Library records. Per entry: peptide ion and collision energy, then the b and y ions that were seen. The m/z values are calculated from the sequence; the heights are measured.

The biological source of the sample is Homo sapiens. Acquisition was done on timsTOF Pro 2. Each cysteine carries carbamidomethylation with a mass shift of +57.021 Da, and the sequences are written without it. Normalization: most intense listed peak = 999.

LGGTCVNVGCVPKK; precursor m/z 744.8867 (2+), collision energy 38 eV
275.208 378 y2
329.182 309 b4
372.261 999 y3
471.329 347 y4
588.281 239 b6
688.381 386 y6
702.324 459 b7
787.449 69 y7
801.392 39 b8
901.492 212 y8
1000.561 343 y9
1018.444 89 b10
1117.513 293 b11
1160.591 81 y10
1214.566 158 b12

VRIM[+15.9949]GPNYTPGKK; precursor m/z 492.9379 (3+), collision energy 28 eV
256.177 753 b2
369.261 663 b3
429.282 500 y4
481.259 991 y9++
516.296 999 b4
530.330 786 y5
573.318 516 b5
665.850 614 b12++
784.413 647 b7
807.436 336 y7
1048.524 467 b9

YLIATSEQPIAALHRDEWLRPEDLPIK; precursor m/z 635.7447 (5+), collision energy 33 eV
277.155 399 b2
357.250 244 y3
461.276 420 b4
470.334 999 y4
562.324 286 b5
585.361 265 y5
633.864 516 y10++
649.356 484 b6
698.385 169 y11++
714.403 342 y6
778.398 332 b7
811.456 272 y7
902.479 279 y14++
906.457 95 b8
959.021 194 y15++
994.539 367 y16++
1003.509 99 b9
1030.058 254 y17++
1086.600 32 y18++
1135.126 307 y19++
1182.627 240 b20++
1199.156 293 y20++
1263.677 286 y21++